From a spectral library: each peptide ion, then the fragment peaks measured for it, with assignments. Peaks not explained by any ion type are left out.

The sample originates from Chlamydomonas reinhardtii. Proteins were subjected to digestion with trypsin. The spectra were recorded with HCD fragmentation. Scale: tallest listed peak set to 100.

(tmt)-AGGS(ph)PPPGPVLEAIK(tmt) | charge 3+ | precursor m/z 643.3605
230.1689	82	intact tag
252.1328	17	internal PPG
301.2060	9	b1
358.2266	10	b2
376.2734	100	y1
415.2480	10	b3
484.2690	96	b4-H3PO4
489.3571	53	y2
560.3940	60	y3
581.3213	70	b5-H3PO4
582.2457	14	b4
671.4262	9	y4-H2O
678.3768	11	b6-H3PO4
689.4358	44	y4
802.5200	31	y5
832.4489	64	b8-H3PO4
930.4235	23	b8
Confidence in the match: 99%

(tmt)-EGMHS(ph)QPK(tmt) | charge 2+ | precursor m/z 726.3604
110.0710	5	Imm-H
230.1692	26	intact tag
331.2178	4	a1
359.2109	4	b1
376.2734	6	y1
416.2326	5	b2
473.3266	29	y2
519.2769	3	a3
547.2724	4	b3
656.3361	4	a4
670.4053	5	y4-H3PO4
677.3672	100	prec-H3PO4^2
684.3287	10	b4
753.3522	11	b5-H3PO4
807.4608	5	y5-H3PO4
995.5284	5	y7-H3PO4
Confidence in the match: 99%

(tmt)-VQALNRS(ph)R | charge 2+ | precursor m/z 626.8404
112.0864	12	Imm-R-NH3
158.0911	4	y1-NH3
175.1181	26	y1
230.1691	55	intact tag
244.1396	13	y2-H3PO4
301.2422	13	a1
329.2359	18	b1
456.2837	15	b6^2
457.2962	11	b2
490.7954	4	b7-H3PO4^2
528.3318	16	b3
577.8492	100	prec-H3PO4^2
641.4162	12	b4
755.4577	12	b5
826.4620	4	y7-H3PO4
Confidence in the match: 99%

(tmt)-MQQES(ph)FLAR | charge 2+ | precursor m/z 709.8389
112.0864	4	Imm-R-NH3
120.0803	7	Imm-F
158.0917	9	y1-NH3
175.1182	30	y1
229.1289	5	y2-NH3
230.1692	34	intact tag
246.1548	6	y2
333.2128	7	a1
342.2115	1	y3-NH3
359.2383	2	y3
361.2085	8	b1
461.2710	2	a2
489.2672	11	b2
506.3055	6	y4
575.3298	5	y5-H3PO4
617.3237	7	b3
660.8469	100	prec-H3PO4^2
704.3693	2	y6-H3PO4
718.3760	2	a4
746.3693	7	b4
815.3925	9	b5-H3PO4
832.4288	5	y7-H3PO4
960.4846	10	y8-H3PO4
962.4564	15	b6-H3PO4
1075.5397	7	b7-H3PO4
1146.5691	4	b8-H3PO4
Confidence in the match: 99%